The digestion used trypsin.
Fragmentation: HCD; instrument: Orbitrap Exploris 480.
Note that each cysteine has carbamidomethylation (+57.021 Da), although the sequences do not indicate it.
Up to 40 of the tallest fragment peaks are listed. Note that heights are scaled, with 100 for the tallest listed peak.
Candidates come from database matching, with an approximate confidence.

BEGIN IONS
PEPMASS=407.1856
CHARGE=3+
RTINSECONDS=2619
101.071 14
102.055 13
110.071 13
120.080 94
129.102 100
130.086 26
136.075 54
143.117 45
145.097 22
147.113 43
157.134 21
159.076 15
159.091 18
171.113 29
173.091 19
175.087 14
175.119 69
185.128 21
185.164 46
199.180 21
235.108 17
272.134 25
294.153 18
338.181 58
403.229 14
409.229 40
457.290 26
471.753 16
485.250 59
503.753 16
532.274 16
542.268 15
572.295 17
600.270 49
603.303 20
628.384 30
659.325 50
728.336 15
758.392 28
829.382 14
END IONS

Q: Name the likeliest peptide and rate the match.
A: M(ox)DKTGADFYR (prob. 99%)

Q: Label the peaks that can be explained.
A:
Imm-F: 120.080
y1: 175.119
y3: 485.250
y2: 338.181
Imm-Y: 136.075
y6: 728.336
y7: 829.382
Likely co-fragmented peptide: VAAAM(ox)VSYPHR [z=3] - b2 171.113, y3 409.229, y4 572.295, y5 659.325, y6 758.392